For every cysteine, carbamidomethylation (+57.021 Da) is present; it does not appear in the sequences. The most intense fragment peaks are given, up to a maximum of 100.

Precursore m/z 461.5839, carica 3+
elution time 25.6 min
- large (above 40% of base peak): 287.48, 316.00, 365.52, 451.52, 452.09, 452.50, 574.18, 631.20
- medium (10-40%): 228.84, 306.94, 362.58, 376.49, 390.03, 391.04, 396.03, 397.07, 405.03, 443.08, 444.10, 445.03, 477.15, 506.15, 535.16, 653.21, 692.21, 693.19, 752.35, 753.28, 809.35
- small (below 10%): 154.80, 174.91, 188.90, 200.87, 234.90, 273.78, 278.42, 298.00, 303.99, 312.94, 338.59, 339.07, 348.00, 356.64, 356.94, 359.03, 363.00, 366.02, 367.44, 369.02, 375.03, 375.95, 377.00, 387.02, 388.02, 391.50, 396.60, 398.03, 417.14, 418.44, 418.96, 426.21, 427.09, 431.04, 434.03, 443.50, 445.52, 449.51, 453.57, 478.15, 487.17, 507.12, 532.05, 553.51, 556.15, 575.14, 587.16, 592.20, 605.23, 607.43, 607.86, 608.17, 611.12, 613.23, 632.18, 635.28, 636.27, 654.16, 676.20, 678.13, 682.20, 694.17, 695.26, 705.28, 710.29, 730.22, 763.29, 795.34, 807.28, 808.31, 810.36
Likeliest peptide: SLHTTIVGPSSQR (99%)
Molecular formula: C58H99N19O20
Theoretical neutral mass: 1381.7314 Da
Precursor mass error: -1.1 ppm
Matched intensity: 38%
Cleavages seen: 5 of 12
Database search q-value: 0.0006
Stretches of unproven order: S1-I6, S11-R13
Ions assigned:
mz,ion
390.03,y3
477.15,y4
574.18,y5
287.48,y5²⁺
631.20,y6
316.00,y6²⁺
730.22,y7
365.52,y7²⁺
653.21,b6
752.35,b7
376.49,b7²⁺
809.35,b8
405.03,b8²⁺
556.15,y5-H2O
635.28,b6-H2O
478.15,y4+i
575.14,y5+i
632.18,y6+i
636.27,b6-H2O+i
654.16,b6+i
753.28,b7+i
810.36,b8+i

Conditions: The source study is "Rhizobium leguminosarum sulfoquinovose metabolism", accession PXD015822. Sample source (organism): Rhizobium cf. leguminosarum. Proteins were proteolysed with trypsin. Mass spectrometer LTQ Orbitrap Elite, fragmentation CID. Expect fragment mass errors of up to 0.5 m/z.